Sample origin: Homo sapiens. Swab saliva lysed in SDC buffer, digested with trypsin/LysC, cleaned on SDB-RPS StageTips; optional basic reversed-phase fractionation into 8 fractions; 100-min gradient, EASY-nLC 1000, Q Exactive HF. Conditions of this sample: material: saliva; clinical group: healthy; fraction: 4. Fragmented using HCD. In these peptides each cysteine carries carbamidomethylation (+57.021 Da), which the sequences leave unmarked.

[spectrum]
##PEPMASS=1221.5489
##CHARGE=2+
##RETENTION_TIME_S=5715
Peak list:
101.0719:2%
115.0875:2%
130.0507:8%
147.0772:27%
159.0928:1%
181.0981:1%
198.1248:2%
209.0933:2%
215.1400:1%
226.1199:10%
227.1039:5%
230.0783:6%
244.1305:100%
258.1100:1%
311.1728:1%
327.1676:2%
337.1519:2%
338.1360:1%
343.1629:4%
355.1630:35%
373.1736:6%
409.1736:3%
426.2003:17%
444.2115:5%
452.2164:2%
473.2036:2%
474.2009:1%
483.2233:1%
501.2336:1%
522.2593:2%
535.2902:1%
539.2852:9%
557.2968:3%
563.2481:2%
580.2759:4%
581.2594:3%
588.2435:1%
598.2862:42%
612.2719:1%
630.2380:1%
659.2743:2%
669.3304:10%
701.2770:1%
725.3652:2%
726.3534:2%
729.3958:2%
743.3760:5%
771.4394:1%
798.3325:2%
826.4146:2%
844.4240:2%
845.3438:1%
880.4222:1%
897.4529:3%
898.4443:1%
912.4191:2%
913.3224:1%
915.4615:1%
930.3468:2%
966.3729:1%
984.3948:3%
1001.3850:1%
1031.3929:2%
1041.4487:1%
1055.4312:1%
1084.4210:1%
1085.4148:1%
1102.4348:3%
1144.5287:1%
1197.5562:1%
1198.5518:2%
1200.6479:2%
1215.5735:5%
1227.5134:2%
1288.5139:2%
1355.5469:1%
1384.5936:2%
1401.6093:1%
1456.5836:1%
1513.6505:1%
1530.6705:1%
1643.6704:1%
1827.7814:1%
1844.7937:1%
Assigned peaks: 147.0772 [y1 +Q], 244.1305 [y2 +P], 373.1736 [y3 +E], 501.2336 [y4 +Q], 598.2862 [y5 +P], 669.3304 [y6 +A], 912.4191 [y9 +GGE], 1041.4487 [y10 +E], 1227.5134 [y12 +GE], 230.0783 [b2 +DN], 343.1629 [b3 +L], 444.2115 [b4 +T], 557.2968 [b5 +L], 743.3760 [b6 +W], 844.4240 [b7 +T], 915.4615 [b8 +A], 1144.5287 [b10 +DN], 1215.5735 [b11 +A], 1530.6705 [b14 +GEE], 1844.7937 [b18], 130.0507 [y1-NH3], 226.1199 [y2-H2O], 227.1039 [y2-NH3], 355.1630 [y3-H2O], 483.2233 [y4-H2O], 580.2759 [y5-H2O], 581.2594 [y5-NH3], 426.2003 [b4-H2O], 539.2852 [b5-H2O], 725.3652 [b6-H2O], 726.3534 [b6-NH3], 826.4146 [b7-H2O], 897.4529 [b8-H2O], 898.4443 [b8-NH3], 1197.5562 [b11-H2O], 1198.5518 [b11-NH3], 1513.6505 [b14-NH3], 1827.7814 [b18-NH3], 215.1400 [internal LT], 258.1100 [internal QE], 452.2164 [internal PQEP], 474.2009 [internal WTAD], 101.0719 [imm. Q], 159.0928 [imm. W]
Top hit: DNLTLWTADNAGEEGGEAPQEPQ (high, 99%)
Elemental formula: C102H152N28O42 | Monoisotopic mass: 2441.0619 Da | Precursor error: +8.7 ppm | Matched intensity: 84% | Bond coverage: 17 of 22 | Protein: 14-3-3 protein sigma (SFN, P31947) | Residues whose order the peaks leave open: D1-N2, D9-N10, G12-E13, G15-E17